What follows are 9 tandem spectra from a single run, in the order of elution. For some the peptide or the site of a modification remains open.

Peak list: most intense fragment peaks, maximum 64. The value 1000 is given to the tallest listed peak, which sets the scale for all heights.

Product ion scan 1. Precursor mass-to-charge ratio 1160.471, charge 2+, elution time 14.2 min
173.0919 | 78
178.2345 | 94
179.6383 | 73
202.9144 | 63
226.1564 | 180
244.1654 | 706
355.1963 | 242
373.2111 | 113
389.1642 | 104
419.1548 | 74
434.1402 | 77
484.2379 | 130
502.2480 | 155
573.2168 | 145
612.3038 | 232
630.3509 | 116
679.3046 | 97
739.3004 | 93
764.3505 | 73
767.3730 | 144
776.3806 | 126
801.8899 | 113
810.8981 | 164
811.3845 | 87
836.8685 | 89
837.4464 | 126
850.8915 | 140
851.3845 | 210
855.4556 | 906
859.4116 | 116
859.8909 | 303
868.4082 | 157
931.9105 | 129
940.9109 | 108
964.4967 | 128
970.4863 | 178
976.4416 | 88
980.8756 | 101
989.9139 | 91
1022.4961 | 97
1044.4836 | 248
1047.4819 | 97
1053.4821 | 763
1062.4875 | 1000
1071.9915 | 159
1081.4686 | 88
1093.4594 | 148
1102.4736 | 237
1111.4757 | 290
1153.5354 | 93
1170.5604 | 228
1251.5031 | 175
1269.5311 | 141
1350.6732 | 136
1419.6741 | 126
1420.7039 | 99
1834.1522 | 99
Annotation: y(2) +PK 244.1654 | y(3) +E 373.2111 | y(4) +E 502.2480 | y(5) +K 630.3509 | y(8) +GPA 855.4556 | y(9) +D 970.4863 | y(11) +AE 1170.5604 | b(2) +AT 173.0919 | b(4) +TD 389.1642 | y(2)-H2O 226.1564 | y(3)-H2O 355.1963 | y(4)-H2O 484.2379 | y(8)-H2O 837.4464 | y(11)-NH3 1153.5354 | y(15)-H3PO4++ 776.3806 | y(16)-H3PO4++ 859.8909 | b(6)-H3PO4 573.2168 | b(19)-H3PO4++ 989.9139 | precursor-H3PO4++ 1111.4757
First choice: ATTDN(deam)S(ph)PS(ph)SKAEDGPAKEEPK
Assignment confidence: very likely, 90%
Monoisotopic mass: 2318.9193 Da; Matched intensity: 41%; Species: Mus musculus; Residues whose order the peaks leave open: A1-T2, T3-D4, N5-K10, A11-E12, G14-A16, P20-K21

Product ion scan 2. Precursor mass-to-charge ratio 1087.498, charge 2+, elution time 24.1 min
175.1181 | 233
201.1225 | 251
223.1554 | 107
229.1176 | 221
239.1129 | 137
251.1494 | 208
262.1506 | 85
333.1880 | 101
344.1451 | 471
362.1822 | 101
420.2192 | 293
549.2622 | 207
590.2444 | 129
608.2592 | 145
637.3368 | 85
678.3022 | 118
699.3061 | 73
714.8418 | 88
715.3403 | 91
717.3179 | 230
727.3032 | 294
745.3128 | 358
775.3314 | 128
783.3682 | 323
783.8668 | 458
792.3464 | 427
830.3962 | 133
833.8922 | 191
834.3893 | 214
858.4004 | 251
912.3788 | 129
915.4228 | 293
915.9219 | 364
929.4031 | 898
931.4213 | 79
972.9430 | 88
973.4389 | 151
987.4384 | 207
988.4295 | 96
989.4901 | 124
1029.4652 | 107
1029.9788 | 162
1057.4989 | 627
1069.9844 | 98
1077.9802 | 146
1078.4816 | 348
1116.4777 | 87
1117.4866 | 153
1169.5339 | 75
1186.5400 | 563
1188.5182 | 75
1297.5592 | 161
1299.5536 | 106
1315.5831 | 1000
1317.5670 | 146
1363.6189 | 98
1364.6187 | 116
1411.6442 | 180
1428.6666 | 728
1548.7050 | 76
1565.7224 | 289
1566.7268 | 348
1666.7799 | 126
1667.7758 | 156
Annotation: y(1) +R 175.1181 | y(2) +S 262.1506 | y(3) +A 333.1880 | y(4) +S 420.2192 | y(5) +E 549.2622 | y(6) +E 678.3022 | y(7) +N 792.3464 | y(8) +H 929.4031 | y(9) +K 1057.4989 | y(10) +E 1186.5400 | y(11) +E 1315.5831 | y(12) +L 1428.6666 | y(12)++ 714.8418 | y(13) +H 1565.7224 | y(13)++ 783.3682 | y(14) +T 1666.7799 | y(14)++ 833.8922 | y(15)++ +Y 915.4228 | y(16)++ +D 972.9430 | y(17)++ +L 1029.4652 | b(2) +DL 229.1176 | b(3) +D 344.1451 | b(5) +YT 608.2592 | b(6) +H 745.3128 | b(7) +L 858.4004 | b(8) +E 987.4384 | b(9) +E 1116.4777 | y(8)-NH3 912.3788 | y(11)-H2O 1297.5592 | y(12)-NH3 1411.6442 | y(13)-NH3 1548.7050 | b(5)-H2O 590.2444 | b(6)-H2O 727.3032 | b(11)-H2O 1363.6189 | b(11)-NH3 1364.6187 | a(2) 201.1225 | a(6) 717.3179 | precursor-H2O++ 1077.9802 | precursor-NH3++ 1078.4816 | int(HL-CO) 223.1554 | int(TH) 239.1129 | int(HL) 251.1494 | y(12)++ 13C 715.3403 | y(13)++ 13C 783.8668 | y(14)++ 13C 834.3893 | y(15)++ 13C 915.9219 | y(16)++ 13C 973.4389 | b(9) 13C 1117.4866 | y(13) 13C 1566.7268 | y(14) 13C 1667.7758
First choice: DLDYTHLEEKHNEESASR with an M+1 precursor
Assignment confidence: near certain, 99%
Monoisotopic mass: 2171.9720 Da; Matched intensity: 90%; Species: Mus musculus; Residues whose order the peaks leave open: none

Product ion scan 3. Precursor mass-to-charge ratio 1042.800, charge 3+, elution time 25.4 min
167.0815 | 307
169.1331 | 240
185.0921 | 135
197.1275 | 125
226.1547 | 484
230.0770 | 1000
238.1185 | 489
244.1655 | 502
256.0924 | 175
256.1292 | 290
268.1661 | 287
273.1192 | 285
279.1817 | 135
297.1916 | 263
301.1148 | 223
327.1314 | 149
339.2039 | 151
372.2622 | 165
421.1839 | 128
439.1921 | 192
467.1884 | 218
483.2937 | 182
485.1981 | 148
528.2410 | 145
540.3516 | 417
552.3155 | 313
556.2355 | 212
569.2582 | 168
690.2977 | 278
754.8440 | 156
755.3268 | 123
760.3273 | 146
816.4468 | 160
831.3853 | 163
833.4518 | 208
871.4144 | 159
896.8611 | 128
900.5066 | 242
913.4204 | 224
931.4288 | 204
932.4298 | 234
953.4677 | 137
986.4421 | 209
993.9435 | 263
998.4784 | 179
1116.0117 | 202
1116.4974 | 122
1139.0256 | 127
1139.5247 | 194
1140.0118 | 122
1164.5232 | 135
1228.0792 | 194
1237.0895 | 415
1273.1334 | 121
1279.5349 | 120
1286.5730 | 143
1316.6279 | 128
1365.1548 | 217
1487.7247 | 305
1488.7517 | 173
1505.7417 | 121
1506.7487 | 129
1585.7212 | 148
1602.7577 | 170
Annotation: y(2) +PK 244.1655 | y(3) +K 372.2622 | y(5) +PA 540.3516 | y(9) 998.4784 | y(14) 1585.7212 | b(3) +GGD 230.0770 | b(4) +A 301.1148 | b(6) +PS 485.1981 | b(7) +A 556.2355 | y(2)-H2O 226.1547 | y(9)-H3PO4 900.5066 | y(15)-H3PO4 1602.7577 | y(22)-H3PO4++ 1139.0256 | y(24)-H3PO4++ 1237.0895 | b(6)-H2O 467.1884 | a(4) 273.1192 | a(7) 528.2410 | int(APS-H2O) 238.1185 | int(APS) 256.1292 | int(APV) 268.1661 | int(PAK) 297.1916 | int(APVA) 339.2039 | int(EGPH) 421.1839 | int(PVAADD) 569.2582 | y(22)-H3PO4++ 13C 1139.5247
First choice: GGDAPSAPVAADDSSKN(deam)GC(cam)QLEGPHS(ph)PAKPK
Assignment confidence: very likely, 90%
Monoisotopic mass: 3125.3761 Da; Matched intensity: 50%; Species: Mus musculus; Residues whose order the peaks leave open: G1-D3, P5-S6, P8-N17, G18-E22, G23-S26, P27-A28, P30-K31

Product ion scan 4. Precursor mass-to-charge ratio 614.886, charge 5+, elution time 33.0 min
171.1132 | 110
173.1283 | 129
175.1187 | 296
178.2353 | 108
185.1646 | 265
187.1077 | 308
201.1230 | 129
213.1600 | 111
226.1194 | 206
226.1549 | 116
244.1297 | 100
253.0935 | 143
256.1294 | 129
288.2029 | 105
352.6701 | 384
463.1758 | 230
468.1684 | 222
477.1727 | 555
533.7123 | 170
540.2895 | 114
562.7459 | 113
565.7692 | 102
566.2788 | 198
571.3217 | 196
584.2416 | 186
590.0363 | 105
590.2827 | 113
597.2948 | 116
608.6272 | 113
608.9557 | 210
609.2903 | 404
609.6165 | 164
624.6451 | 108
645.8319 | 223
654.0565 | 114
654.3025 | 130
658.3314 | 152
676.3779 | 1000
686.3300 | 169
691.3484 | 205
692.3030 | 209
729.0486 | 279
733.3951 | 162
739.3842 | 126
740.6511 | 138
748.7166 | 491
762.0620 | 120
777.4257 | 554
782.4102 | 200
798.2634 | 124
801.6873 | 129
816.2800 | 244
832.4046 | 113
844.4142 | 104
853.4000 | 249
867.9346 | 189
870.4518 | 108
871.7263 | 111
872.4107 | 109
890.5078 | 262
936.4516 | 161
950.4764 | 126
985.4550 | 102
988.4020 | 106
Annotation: y(1) +R 175.1187 | y(5)++ 352.6701 | y(16)++ 988.4020 | y(20)+++ 801.6873 | y(22)+++ +PL 871.7263 | b(7) 739.3842 | b(15)+++ 540.2895 | y(5)-H2O 686.3300 | b(9)-NH3 950.4764 | b(11)-NH3++ 597.2948 | a(2) 187.1077
First choice: DVDKPLAIDKDSLAHQDTC(cam)EN(deam)DREER
Assignment confidence: toss-up, 45%
Close rivals: another sequence or form (toss-up, 55%)

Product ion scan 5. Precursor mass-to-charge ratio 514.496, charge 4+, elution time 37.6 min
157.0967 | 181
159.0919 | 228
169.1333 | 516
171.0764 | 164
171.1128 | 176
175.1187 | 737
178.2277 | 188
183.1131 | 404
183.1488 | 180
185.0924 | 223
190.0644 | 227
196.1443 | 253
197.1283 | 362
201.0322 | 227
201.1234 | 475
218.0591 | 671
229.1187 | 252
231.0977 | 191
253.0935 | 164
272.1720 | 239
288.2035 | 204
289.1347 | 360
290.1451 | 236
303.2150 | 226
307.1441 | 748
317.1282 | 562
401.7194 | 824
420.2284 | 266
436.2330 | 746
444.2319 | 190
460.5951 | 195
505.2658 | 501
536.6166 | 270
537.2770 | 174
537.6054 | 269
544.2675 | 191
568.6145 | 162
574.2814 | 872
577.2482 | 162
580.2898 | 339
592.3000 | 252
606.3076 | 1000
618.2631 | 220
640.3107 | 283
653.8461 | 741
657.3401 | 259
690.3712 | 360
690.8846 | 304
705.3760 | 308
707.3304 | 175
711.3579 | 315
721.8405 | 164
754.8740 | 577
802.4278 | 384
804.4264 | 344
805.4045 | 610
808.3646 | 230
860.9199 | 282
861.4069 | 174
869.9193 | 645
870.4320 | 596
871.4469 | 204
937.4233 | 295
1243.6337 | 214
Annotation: y(2) +C(cam)K 307.1441 | y(3) +L 420.2284 | y(4) +W 606.3076 | y(5) +V 705.3760 | y(6) +P 802.4278 | y(6)++ 401.7194 | y(10)++ 653.8461 | y(10)+++ 436.2330 | y(11)++ +N(deam) 711.3579 | y(12)++ +S 754.8740 | y(13)++ +T 805.4045 | y(14)++ +E 869.9193 | y(14)+++ 580.2898 | b(2) +C(cam)G 218.0591 | b(3) +V 317.1282 | y(14)-H2O++ 860.9199 | y(14)-NH3++ 861.4069 | b(11)-H2O++ 618.2631 | a(2) 190.0644 | a(3) 289.1347 | int(GV) 157.0967 | int(PV-CO) 169.1333 | int(PV) 197.1283 | int(VE-CO) 201.1234 | int(VE) 229.1187 | int(ET) 231.0977 | int(NRPH) 505.2658 | imm W 159.0919
First choice: C(cam)GVETSN(deam)NRPHPVWLC(cam)K
Assignment confidence: very likely, 95%
Monoisotopic mass: 2053.9462 Da; Matched intensity: 56%; Species: Mus musculus; Residues whose order the peaks leave open: C1-G2, N8-H11, C16-K17

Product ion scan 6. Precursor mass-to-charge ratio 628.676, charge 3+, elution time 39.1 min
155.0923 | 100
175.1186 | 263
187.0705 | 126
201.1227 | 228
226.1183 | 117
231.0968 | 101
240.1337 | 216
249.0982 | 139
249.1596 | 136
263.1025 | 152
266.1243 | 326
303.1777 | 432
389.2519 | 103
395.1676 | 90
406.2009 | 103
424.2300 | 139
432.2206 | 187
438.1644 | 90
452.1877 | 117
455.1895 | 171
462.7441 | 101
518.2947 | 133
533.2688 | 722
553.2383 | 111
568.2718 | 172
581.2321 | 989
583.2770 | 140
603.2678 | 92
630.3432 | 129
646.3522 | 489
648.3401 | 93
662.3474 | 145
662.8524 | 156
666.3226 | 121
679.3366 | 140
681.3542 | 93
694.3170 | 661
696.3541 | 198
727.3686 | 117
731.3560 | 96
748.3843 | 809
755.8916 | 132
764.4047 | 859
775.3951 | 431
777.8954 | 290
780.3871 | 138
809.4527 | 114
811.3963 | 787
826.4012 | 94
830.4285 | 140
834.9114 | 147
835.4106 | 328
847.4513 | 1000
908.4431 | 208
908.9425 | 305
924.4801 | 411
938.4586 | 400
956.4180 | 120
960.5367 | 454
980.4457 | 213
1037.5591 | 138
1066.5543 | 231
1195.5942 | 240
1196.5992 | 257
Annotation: y(3) +NKK 389.2519 | y(4) +E 518.2947 | y(6) +TE 748.3843 | y(7) +V 847.4513 | y(7)++ 424.2300 | y(8) +L 960.5367 | y(14)++ 764.4047 | b(8) 811.3963 | b(8)++ 406.2009 | b(9) +I 924.4801 | b(9)++ 462.7441 | b(10) +L 1037.5591 | y(6)-NH3 731.3560 | y(7)-NH3 830.4285 | y(14)-NH3++ 755.8916 | b(7)-H2O 679.3366 | a(2) 201.1227 | int(PN(deam)GAN) 455.1895 | int(PN(deam)GANI) 568.2718
First choice: DLKPN(deam)GANILVTEENKK
Assignment confidence: toss-up, 55%
Close rivals: DLKPNGAN(deam)ILVTEENKK (long shot, 30%)
Too few site-determining ions to place the modification firmly.
Species: Mus musculus

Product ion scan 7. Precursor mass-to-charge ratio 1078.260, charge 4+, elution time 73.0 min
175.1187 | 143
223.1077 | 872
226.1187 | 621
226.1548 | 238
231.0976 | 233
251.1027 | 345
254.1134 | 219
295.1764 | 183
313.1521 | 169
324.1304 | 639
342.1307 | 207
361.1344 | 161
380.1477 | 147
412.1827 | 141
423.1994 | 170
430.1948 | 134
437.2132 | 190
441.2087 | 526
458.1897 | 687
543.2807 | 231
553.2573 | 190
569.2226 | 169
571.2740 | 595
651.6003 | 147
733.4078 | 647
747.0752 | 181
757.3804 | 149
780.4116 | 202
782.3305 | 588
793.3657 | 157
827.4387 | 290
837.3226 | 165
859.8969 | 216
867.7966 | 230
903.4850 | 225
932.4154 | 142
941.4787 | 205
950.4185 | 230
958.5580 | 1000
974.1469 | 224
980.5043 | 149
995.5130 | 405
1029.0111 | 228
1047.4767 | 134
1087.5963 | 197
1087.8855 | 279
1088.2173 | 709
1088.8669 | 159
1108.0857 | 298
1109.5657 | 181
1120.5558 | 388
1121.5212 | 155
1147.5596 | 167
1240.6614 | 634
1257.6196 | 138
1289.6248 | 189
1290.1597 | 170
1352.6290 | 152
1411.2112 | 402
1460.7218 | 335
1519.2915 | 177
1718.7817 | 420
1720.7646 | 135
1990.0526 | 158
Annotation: y(7) 733.4078 | y(9) +PK 958.5580 | y(10) +E 1087.5963 | y(16)++ 903.4850 | y(18) +PS 1990.0526 | y(18)++ 995.5130 | y(20)++ +PK 1108.0857 | y(23)++ +PVS(ph) 1289.6248 | y(30)+++ 1120.5558 | b(2) +SY 251.1027 | b(3) +E 380.1477 | b(8) 837.3226 | b(9) +I 950.4185 | b(10) +P 1047.4767 | y(23)-H3PO4++ 1240.6614 | y(26)-H3PO4++ 1411.2112 | b(9)-H2O 932.4154 | a(2) 223.1077 | int(PQS) 313.1521 | int(PED) 342.1307 | int(SSGE) 361.1344 | int(PQSQ) 441.2087 | int(PSSGE) 458.1897 | int(PSSGEI) 571.2740
First choice: SYEPSSGEIPQSQPEDPVS(ph)PKPSPTFMELEPKPTTSSIK with an M+1 precursor
Assignment confidence: likely, 80%
Close rivals: SYEPSSGEIPQ(deam)SQPEDPVS(ph)PKPSPTFMELEPKPTTSSIK (long shot, 5%); SYEPSSGEIPQSQ(deam)PEDPVS(ph)PKPSPTFMELEPKPTTSSIK (long shot, 5%)
Either deamidation, or the instrument picked a heavier isotope.
Species: Mus musculus

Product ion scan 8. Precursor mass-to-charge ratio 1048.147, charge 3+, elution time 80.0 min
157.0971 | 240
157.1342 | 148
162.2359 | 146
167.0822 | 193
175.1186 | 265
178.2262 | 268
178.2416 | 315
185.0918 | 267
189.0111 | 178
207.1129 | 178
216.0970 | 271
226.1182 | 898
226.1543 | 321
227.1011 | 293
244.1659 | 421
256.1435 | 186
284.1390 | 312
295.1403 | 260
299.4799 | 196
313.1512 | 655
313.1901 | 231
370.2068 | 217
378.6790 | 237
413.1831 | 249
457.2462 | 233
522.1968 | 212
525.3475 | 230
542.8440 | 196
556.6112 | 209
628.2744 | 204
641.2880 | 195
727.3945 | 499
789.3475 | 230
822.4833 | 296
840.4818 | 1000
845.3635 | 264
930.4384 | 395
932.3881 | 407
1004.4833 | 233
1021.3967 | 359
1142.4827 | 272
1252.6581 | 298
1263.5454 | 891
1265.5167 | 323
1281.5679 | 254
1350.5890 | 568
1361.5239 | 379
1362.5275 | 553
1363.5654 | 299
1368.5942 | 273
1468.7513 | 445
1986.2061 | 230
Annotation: y(2) +PK 244.1659 | y(13) 1361.5239 | b(2) +KP 226.1543 | b(3) +S 313.1901 | b(3)++ 157.0971 | b(7) 727.3945 | b(8) +L 840.4818 | b(11) +PWE 1252.6581 | y(4)-H3PO4 370.2068 | y(5)-H3PO4 457.2462 | y(9)-H3PO4 845.3635 | y(10)-H3PO4 932.3881 | y(13)-H3PO4 1263.5454 | y(14)-H3PO4 1350.5890 | int(GAS) 216.0970 | int(SPQ-H2O) 295.1403 | int(SPQ) 313.1512 | int(PWE) 413.1831 | int(PWEGAS) 628.2744 | y(13) 13C 1362.5275
First choice: KPSLVSDLPWEGASPQSPSFSGSEDSGS(ph)PK with an M+2 precursor
Assignment confidence: very likely, 85%
Close rivals: KPSLVSDLPWEGASPQSPSFSGSEDS(ph)GSPK with an M+2 precursor (long shot, 5%)
Too few site-determining ions to place the modification firmly.
Monoisotopic mass: 3139.4023 Da; Matched intensity: 48%; Species: Mus musculus; Residues whose order the peaks leave open: K1-P2, L4-D7, P9-E11, G12-S17, P18-S28, P29-K30

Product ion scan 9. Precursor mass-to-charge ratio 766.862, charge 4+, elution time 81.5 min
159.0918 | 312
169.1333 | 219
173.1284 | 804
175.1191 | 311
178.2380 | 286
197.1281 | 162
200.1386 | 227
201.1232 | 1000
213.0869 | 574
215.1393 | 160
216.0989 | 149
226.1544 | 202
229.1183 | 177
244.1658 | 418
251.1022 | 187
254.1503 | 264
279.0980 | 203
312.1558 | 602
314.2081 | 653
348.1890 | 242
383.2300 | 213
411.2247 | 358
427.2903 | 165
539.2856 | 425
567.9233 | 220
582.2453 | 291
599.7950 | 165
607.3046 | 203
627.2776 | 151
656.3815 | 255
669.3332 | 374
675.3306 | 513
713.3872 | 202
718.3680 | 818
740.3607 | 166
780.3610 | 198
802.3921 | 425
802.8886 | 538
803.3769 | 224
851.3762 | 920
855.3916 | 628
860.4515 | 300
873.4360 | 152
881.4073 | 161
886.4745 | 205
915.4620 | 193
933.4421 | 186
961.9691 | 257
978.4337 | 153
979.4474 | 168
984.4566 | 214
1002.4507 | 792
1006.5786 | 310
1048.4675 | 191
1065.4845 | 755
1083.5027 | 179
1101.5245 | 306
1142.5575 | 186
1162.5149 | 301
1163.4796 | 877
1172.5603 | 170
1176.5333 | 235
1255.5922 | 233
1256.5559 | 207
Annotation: y(3) +NSK 348.1890 | y(6) +PTE 675.3306 | y(10) 1163.4796 | y(10)++ 582.2453 | y(15)++ 851.3762 | y(15)+++ 567.9233 | b(2) +SL 201.1232 | b(3) +L 314.2081 | b(4) +L 427.2903 | y(8)-H3PO4 881.4073 | y(10)-H3PO4 1065.4845 | y(15)-H3PO4++ 802.3921 | a(2) 173.1284 | int(PDV) 312.1558 | int(PDVV) 411.2247 | int(PDVVQ) 539.2856 | y(15)-H3PO4++ 13C 802.8886
First choice: SLLLADSNGYTNLPDVVQPSHS(ph)PTENSK with an M+1 precursor
Assignment confidence: likely, 70%
Close rivals: SLLLADSN(deam)GYTNLPDVVQPS(ph)HSPTENSK (long shot, 15%); another sequence or form (long shot, 15%)
Species: Mus musculus

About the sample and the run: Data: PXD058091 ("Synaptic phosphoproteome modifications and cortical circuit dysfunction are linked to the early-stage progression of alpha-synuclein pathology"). organism=Mus musculus. Sample conditions: strain: C57; material: sensorimotor cortex homogenate; treatment: alpha-synuclein preformed fibrils; time: 3 months post-injection; extract: phosphopeptide enrichment (PolyMAC). The protein sample was treated with trypsin for digestion. The mass spectrometer used was Orbitrap Fusion Lumos, with HCD as the fragmentation method.